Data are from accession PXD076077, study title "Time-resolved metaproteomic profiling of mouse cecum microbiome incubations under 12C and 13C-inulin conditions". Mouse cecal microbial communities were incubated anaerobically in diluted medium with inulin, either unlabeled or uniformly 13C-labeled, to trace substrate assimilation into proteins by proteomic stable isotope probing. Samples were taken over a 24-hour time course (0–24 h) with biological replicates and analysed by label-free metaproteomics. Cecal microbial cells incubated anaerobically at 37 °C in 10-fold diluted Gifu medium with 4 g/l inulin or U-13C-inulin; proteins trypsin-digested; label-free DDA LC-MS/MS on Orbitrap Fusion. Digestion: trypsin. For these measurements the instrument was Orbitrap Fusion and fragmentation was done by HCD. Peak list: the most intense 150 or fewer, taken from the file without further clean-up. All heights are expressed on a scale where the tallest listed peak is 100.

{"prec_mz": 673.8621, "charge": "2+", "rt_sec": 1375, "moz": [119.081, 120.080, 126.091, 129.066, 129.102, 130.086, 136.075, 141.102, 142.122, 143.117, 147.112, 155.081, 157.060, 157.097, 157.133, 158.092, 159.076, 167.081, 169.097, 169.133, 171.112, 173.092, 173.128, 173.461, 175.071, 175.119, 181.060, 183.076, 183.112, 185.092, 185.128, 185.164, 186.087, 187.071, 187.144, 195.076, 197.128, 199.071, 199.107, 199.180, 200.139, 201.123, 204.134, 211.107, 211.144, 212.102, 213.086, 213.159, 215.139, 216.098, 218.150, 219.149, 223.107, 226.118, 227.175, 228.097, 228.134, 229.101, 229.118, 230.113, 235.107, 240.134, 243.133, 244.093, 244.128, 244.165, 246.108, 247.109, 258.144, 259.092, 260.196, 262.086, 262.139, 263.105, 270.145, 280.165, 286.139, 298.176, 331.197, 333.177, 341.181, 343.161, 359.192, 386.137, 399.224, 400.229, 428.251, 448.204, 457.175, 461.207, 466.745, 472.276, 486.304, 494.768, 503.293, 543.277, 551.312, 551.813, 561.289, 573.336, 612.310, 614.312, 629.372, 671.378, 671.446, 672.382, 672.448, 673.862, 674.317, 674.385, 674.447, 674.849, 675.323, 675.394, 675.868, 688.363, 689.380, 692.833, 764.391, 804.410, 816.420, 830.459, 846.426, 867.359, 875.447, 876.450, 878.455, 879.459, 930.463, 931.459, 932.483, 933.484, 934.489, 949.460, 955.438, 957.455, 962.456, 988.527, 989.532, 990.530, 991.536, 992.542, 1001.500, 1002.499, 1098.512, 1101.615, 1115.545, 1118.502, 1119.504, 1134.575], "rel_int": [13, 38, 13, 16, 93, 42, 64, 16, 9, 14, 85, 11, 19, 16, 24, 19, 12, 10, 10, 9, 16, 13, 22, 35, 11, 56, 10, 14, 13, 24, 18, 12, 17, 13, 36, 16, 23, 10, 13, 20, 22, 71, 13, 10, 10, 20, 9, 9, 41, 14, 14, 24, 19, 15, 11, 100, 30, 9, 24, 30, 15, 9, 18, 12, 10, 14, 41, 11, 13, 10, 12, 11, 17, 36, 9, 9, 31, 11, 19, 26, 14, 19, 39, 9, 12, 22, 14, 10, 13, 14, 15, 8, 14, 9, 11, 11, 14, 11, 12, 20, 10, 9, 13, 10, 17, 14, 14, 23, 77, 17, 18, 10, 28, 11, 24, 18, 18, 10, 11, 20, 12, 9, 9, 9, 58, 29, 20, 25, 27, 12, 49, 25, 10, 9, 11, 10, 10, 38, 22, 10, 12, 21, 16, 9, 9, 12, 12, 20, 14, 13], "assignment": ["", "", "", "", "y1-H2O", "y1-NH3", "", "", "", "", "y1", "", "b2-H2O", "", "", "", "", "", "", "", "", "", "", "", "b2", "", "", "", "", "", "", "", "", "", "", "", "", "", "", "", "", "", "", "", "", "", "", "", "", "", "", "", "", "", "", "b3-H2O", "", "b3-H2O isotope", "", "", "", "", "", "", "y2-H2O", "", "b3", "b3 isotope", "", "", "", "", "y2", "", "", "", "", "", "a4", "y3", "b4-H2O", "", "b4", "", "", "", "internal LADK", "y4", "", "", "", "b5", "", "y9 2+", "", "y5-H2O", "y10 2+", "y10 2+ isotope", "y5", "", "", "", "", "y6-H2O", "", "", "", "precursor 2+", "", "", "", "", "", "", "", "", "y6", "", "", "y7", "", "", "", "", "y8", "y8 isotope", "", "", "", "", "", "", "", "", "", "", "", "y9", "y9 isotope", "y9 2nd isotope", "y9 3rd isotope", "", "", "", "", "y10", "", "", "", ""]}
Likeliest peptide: SSALLADKIDADK (confident)
Mods: none
Molecular formula: C57H99N15O22
Error: +0.5 ppm
Intensity explained: 30%
Bond coverage: 11 of 12
Residues whose order the peaks leave open: none